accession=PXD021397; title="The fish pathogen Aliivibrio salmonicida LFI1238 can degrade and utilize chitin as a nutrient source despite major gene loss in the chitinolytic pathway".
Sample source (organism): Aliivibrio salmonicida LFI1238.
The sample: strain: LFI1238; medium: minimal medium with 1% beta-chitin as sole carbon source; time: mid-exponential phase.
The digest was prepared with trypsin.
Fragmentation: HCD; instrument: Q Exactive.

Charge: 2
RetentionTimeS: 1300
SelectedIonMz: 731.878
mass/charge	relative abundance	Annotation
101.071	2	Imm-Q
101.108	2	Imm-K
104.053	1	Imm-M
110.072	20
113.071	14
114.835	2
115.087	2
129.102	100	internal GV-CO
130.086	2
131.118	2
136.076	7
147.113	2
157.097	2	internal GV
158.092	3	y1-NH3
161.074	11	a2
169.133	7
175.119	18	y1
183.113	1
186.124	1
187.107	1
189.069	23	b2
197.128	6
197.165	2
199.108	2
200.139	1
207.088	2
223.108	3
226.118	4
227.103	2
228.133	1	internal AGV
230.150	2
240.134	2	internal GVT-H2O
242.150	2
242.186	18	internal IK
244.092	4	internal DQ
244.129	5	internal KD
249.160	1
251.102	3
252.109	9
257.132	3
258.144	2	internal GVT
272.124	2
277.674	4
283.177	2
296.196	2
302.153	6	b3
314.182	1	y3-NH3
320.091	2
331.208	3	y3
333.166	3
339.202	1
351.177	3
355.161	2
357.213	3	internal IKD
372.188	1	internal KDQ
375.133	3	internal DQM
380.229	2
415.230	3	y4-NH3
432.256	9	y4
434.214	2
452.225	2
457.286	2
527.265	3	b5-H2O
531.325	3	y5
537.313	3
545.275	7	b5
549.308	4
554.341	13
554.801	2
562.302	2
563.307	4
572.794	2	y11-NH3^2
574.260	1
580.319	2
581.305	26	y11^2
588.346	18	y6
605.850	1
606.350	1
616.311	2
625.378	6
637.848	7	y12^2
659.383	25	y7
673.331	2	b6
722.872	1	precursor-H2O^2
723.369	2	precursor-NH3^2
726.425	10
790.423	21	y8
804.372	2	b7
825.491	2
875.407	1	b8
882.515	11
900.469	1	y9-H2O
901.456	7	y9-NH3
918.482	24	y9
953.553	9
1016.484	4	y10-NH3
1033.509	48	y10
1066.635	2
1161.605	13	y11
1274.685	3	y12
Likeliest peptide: GMIKDQMAGVTGVR
Estimated confidence: firm
Molecular formula: C60H107N19O19S2
Cleavages seen: 11 of 13
Source protein: Elongation factor G (fusA, B6ENH1)
Protein positions: 625-638
Species: Aliivibrio salmonicida
Neutral mass: 1461.741 Da
Residues whose order the peaks leave open: G1-M2, G12-V13